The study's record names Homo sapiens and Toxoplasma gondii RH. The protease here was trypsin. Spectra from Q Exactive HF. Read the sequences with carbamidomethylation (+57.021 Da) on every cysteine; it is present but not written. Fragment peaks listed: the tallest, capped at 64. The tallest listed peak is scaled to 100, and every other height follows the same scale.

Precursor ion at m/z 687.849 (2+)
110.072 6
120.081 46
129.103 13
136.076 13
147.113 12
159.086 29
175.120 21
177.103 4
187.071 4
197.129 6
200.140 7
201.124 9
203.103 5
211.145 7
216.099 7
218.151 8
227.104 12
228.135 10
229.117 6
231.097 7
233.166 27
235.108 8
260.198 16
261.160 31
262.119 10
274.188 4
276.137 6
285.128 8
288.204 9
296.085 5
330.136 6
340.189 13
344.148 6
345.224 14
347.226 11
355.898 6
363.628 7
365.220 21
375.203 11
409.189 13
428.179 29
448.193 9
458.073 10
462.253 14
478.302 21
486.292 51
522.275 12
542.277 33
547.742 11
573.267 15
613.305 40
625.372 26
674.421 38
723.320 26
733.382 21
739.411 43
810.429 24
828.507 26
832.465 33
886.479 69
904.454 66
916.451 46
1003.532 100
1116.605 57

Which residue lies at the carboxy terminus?
K = lysine.

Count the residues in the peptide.
12 residues in total.

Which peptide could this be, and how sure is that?
TGGSWFNFLFAK
ID confidence: 99%

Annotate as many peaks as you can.
120.081: immonium F, 129.103: y1-H2O, 147.113: y1, 200.140: y2-H2O, 201.124: y2-NH3, 216.099: b3, 218.151: y2, 365.220: y3, 375.203: int. NFL, 409.189: int. FNF, 478.302: y4, 522.275: int. FNFL, 625.372: y5, 739.411: y6, 886.479: y7

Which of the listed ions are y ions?
y1, y2, y3, y4, y5, y6 and y7.

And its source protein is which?
Uncharacterized protein (BN1205_090280, A0A0F7UTR5, Toxoplasma gondii), residues 72 to 83 (not unique: other genes encoding it, 1).

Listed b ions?
b3.

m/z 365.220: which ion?
That peak, m/z 365.220, is y3: the last 3 residues (FAK), charge 1+.